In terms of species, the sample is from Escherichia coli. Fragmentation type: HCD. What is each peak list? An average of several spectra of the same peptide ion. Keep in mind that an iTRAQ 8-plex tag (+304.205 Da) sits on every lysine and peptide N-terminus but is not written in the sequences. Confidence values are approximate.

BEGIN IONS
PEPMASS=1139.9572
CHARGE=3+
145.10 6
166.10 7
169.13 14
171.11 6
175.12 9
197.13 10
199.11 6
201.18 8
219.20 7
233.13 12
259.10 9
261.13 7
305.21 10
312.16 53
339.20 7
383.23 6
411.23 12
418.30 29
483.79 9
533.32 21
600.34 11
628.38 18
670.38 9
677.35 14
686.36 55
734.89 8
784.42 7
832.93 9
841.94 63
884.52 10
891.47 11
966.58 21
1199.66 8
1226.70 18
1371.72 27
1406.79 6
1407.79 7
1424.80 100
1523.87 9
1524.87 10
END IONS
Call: IN[Deamidated]HTLSLDGDPVDVLVPTPYPLQPGSVIR (firm, 99%)
Intensity explained: 93%
Bond coverage: 16 of 28
From protein: Inorganic pyrophosphatase (ppa, P0A7A9)
Residues: 59-87
Species: Escherichia coli
Order not shown by the fragments: T4-L5, S6-D8, G9-D10, P17-T18, P19-Y20, P21-Q23, P24-I28
Ions assigned: 169.13 -> int PV-28, 171.11 -> int PT-28, 175.12 -> y1, 197.13 -> int PV, 199.11 -> int PT, 233.13 -> int PY-28, 261.13 -> int PY, 305.21 -> intact tag, 312.16 -> int DPV, 339.20 -> int PLQ, 411.23 -> int PVDV, 418.30 -> b1, 483.79 -> y9(2+), 533.32 -> b2, 600.34 -> b8(2+), 628.38 -> y6, 670.38 -> b3, 677.35 -> b10-18(2+), 686.36 -> b10(2+), 734.89 -> b11(2+), 784.42 -> b12(2+), 832.93 -> b13-18(2+), 841.94 -> b13(2+), 884.52 -> b5, 891.47 -> b14(2+), 966.58 -> y9, 1199.66 -> b8, 1226.70 -> y11, 1371.72 -> b10, 1406.79 -> y13-18, 1407.79 -> y13-18 M+1, 1424.80 -> y13, 1523.87 -> y14, 1524.87 -> y14 M+1